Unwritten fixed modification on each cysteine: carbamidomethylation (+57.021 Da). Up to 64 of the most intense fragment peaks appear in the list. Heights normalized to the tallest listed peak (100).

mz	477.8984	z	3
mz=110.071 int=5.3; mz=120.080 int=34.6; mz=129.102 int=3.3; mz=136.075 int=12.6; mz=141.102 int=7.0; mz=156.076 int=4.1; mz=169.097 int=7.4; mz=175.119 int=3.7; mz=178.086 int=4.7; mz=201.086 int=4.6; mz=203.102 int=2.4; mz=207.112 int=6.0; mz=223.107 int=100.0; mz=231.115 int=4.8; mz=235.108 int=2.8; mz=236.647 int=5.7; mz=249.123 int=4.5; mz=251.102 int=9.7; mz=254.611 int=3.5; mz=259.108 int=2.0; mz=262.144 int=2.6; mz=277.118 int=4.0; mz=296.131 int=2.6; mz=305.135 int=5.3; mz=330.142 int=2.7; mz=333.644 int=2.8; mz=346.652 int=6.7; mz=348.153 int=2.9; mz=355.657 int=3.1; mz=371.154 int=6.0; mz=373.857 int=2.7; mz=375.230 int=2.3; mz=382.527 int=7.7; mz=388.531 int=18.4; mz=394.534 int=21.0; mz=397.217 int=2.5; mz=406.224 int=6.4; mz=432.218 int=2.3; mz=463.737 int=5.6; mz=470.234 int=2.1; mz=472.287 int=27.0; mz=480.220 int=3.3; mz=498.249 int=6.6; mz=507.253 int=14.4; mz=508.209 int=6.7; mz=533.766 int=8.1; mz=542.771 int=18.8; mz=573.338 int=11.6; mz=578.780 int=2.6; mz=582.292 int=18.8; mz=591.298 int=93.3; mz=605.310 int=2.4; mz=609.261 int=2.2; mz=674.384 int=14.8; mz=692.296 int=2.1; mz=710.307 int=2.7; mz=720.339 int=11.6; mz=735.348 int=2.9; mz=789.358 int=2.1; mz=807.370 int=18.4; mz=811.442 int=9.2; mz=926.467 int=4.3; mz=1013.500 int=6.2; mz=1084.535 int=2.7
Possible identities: no reliable match

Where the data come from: Source organism: Homo sapiens. Sample conditions: material: colon biopsy tissue; clinical group: severe ulcerative colitis; treatment: none (no infliximab history). Protein digestion was performed with trypsin. Acquired on Orbitrap Exploris 480 with HCD.